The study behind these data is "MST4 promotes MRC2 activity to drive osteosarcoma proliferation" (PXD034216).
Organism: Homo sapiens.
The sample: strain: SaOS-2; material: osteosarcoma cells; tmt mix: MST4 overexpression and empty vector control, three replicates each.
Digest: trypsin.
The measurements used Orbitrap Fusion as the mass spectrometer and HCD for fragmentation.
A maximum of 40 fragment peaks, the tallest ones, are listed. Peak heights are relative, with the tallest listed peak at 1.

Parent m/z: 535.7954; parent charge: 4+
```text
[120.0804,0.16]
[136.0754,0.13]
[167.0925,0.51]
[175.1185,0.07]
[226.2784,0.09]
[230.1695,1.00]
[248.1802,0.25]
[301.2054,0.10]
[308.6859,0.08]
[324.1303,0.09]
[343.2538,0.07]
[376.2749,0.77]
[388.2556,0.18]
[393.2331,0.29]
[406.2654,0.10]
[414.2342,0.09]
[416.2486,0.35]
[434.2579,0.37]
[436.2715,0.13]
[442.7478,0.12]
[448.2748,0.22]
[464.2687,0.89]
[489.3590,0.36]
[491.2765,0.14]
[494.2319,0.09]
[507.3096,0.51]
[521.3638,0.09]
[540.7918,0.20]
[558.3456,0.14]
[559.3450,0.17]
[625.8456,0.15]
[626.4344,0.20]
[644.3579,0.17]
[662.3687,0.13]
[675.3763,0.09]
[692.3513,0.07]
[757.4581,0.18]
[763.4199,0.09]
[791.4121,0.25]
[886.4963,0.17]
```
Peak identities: y1 376.2749 | y2 489.3590 | y4 757.4581 | y5 886.4963 | y6^2 540.7918 | y8^2 625.8456 | y9^2 675.3763 | b1 393.2331 | b2 464.2687 | b4 662.3687 | b5 791.4121 | b10^2 692.3513 | b4-H2O 644.3579 | a2 436.2715 | a5 763.4199 | int H[Carbamidomethyl]E 324.1303 | int GLH[Carbamidomethyl]E 494.2319 | imm Y 136.0754 | intact tag 230.1695
Proposed peptides: {"[TMT6plex]-YAPTEVGLH[Carbamidomethyl]EMHIK[TMT6plex]": "strong"}
Modified residues: a TMT 6/10/11-plex tag on the N-terminus, carbamidomethylation on H9 and a TMT 6/10/11-plex tag on K14; Calculated monoisotopic mass: 2139.1552 Da; Source protein: Filamin-B (FLNB, O75369); Protein positions: 1788-1801; Neutral mass: 2139.152 Da